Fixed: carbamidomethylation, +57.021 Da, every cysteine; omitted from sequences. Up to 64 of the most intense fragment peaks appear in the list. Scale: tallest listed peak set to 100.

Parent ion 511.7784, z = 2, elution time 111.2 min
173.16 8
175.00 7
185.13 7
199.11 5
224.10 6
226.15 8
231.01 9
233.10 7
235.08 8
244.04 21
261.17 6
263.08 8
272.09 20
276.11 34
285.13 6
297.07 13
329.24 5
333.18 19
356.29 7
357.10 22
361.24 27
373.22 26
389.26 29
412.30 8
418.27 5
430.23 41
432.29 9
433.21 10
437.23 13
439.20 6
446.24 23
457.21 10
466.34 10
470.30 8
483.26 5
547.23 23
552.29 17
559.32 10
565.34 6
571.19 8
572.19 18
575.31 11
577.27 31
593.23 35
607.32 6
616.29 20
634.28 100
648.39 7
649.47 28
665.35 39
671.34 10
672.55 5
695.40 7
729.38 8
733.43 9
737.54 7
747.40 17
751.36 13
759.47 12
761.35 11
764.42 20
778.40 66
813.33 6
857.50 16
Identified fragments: {"175.00": "y1", "272.09": "y2", "276.11": "b3", "361.24": "a4", "373.22": "y3", "389.26": "b4", "412.30": "y4-H2O", "418.27": "a5", "430.23": "y4", "446.24": "b5", "483.26": "y9(2+)", "559.32": "y5-H2O", "565.34": "a6", "575.31": "b6-H2O", "577.27": "y5", "593.23": "b6", "616.29": "y6-H2O", "634.28": "y6", "729.38": "y7-H2O", "733.43": "b8-H2O", "747.40": "y7", "751.36": "b8"}
Interpretation: GAFIGFGTPR
How sure: high, 99%
Lower-ranked matches: n/a
Modifications: none
Formula: C48H71N13O12
Calculated mass: 1021.5345 Da
Error: +7.6 ppm
Share of listed intensity explained: 48%
Bonds covered: 8 of 9
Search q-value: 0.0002
Neutral mass: 1021.542 Da
Residues whose order the peaks leave open: A2-F3

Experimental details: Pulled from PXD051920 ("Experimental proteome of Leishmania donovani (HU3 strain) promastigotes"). The sample comes from Leishmania donovani. Experimental condition: strain: HU3; material: promastigote cells; time: mid-logarithmic growth phase; medium: RPMI with 10% fetal bovine serum and hemin. The protein sample was treated with trypsin for digestion. MS instrument: LTQ Orbitrap Velos. MS2 resolution: low (0.5 m/z tolerance).